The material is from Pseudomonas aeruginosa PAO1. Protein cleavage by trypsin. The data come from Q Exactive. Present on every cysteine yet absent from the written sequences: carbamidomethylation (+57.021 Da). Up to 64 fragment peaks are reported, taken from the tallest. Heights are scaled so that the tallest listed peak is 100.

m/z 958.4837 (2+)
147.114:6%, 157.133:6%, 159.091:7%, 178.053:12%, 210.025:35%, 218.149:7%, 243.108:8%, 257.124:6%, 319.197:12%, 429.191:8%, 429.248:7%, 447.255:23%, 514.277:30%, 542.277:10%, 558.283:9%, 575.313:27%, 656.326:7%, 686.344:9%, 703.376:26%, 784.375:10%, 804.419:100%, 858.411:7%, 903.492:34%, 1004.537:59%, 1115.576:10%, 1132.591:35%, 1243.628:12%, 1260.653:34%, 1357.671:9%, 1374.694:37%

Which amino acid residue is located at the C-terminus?
Lysine, symbol K.

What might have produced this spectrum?
ALGGGWNQQTVTQQQTAK (high, 99%)

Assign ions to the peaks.
  147.114 y1 +K
  218.149 y2 +A
  319.197 y3 +T
  447.255 y4 +Q
  575.313 y5 +Q
  703.376 y6 +Q
  804.419 y7 +T
  903.492 y8 +V
  1004.537 y9 +T
  1132.591 y10 +Q
  1260.653 y11 +Q
  1374.694 y12 +N
  542.277 b6
  784.375 b8 +NQ
  429.248 y4-18
  558.283 y5-17
  686.344 y6-17
  1115.576 y10-17
  1243.628 y11-17
  1357.671 y12-17
  157.133 a2
  514.277 a6
  243.108 NQ internal
  257.124 QQ internal
  159.091 W immonium

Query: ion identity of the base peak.
The ion observed at m/z 804.419 is y7. It represents the last 7 residues (TQQQTAK), charge 1+.

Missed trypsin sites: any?
Missed sites: 0.